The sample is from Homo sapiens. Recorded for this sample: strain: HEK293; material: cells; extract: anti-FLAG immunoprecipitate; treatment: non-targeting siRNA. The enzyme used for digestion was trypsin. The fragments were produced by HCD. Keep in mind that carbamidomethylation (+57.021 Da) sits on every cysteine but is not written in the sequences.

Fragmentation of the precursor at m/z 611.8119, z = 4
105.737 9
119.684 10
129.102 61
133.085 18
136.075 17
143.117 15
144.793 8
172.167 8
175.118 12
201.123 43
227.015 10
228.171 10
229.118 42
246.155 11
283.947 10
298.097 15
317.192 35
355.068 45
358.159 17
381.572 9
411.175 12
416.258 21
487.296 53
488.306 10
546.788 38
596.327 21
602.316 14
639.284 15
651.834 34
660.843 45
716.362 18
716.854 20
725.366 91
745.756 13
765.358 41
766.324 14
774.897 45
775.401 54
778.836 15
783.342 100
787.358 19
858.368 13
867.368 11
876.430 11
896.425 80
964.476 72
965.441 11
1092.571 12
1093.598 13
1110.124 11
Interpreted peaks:
y1+ +R	175.118
y2+ +A	246.155
y3+ +A	317.192
y4+ +V	416.258
y5+ +A	487.296
y6+ +D	602.316
y9+ +AQY	964.476
y10+ +K	1092.571
y10++	546.788
y11++ +V	596.327
y12++ +E	660.843
y13++ +E	725.366
y14++ +V	774.897
b2+ +CH	298.097
b3+ +I	411.175
b5+ +DL	639.284
b7+ +SG	783.342
b8+ +I	896.425
y12-H2O++	651.834
y13-H2O++	716.362
y13-NH3++	716.854
LS internal	201.123
VK internal	228.171
ID internal	229.118
VEE internal	358.159
immonium Y	136.075
y14++ 13C	775.401
Top hit: CHIDLSGIVEEVKAQYDAVAAR, probability 99%
Monoisotopic mass: 2443.2166 Da | Intensity explained: 71% | Backbone bonds with an ion: 16 of 21 | From protein: Keratin, type II cytoskeletal 80 (KRT80, Q6KB66) | Residues: 244-265 | Species: Homo sapiens | Observed mass: 2443.218 Da